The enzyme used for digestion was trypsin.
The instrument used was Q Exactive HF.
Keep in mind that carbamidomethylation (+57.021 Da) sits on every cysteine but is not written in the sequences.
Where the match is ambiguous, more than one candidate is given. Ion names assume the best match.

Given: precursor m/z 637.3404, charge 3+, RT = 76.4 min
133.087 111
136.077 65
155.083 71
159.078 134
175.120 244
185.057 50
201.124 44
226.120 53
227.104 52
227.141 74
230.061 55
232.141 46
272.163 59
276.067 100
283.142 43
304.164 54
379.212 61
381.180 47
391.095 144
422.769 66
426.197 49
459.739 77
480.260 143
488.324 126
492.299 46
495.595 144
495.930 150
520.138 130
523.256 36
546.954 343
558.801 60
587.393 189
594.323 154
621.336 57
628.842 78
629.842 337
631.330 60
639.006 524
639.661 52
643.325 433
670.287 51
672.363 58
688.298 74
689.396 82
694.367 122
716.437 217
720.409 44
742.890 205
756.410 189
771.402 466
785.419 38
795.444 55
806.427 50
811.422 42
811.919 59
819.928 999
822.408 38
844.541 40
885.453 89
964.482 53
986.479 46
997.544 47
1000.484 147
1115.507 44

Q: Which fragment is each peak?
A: 175.12 -> y_1 +R, 689.40 -> y_5, 558.80 -> y_9++, 594.32 -> y_10++ +A, 629.84 -> y_11++ +A, 694.37 -> y_12++ +E, 742.89 -> y_13++ +P, 771.40 -> y_14++ +G, 819.93 -> y_15++ +P, 546.95 -> y_15+++, 159.08 -> b_2 +SA, 272.16 -> b_3 +L, 672.36 -> y_5-NH3, 811.42 -> y_15-NH3++, 631.33 -> p-H2O+++, 381.18 -> int(PGPE), 523.26 -> int(PGPEAA), 811.92 -> y_15-NH3++ isotope

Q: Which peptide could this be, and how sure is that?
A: {"SALPGPEAAIANEPNRFR": "near certain"}